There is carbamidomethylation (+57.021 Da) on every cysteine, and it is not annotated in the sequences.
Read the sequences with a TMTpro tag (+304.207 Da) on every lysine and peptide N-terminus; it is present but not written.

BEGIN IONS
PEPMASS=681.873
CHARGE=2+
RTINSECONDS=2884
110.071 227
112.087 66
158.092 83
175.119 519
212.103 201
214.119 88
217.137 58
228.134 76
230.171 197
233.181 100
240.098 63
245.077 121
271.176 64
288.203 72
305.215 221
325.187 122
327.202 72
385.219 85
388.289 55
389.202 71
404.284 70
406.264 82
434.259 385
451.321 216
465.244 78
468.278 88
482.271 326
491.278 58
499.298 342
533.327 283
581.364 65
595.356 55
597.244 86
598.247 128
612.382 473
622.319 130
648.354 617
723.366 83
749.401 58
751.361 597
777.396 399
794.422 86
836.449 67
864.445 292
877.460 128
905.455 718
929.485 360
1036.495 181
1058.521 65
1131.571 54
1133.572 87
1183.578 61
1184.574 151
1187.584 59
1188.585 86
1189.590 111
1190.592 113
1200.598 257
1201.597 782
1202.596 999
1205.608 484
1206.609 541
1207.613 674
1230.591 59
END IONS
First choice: EGMEIPNLR
Posterior probability: 99%
Next best: none in contention
Modifications: only the fixed ones
Explained intensity: 34%
Bond coverage: 7 of 8
Order taken from the database: P6-N7
Fragment matches: 112.087 -> Imm-R-NH3; 158.092 -> y(1)-NH3; 175.119 -> y(1); 271.176 -> y(2)-NH3; 288.203 -> y(2); 305.215 -> cleaved tag; 325.187 -> int(IPN); 385.219 -> y(3)-NH3; 406.264 -> a(1); 434.259 -> b(1); 465.244 -> y(8) 2+; 482.271 -> y(4)-NH3; 491.278 -> b(2); 499.298 -> y(4); 595.356 -> y(5)-NH3; 612.382 -> y(5); 622.319 -> b(3); 723.366 -> a(4); 751.361 -> b(4); 836.449 -> a(5); 864.445 -> b(5); 929.485 -> y(8); 1058.521 -> b(7)-NH3

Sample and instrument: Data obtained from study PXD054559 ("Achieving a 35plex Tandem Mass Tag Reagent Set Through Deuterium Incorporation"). Organism of origin: Homo sapiens. Sample details: material: cells. enzyme=trypsin. Spectra were acquired by HCD fragmentation.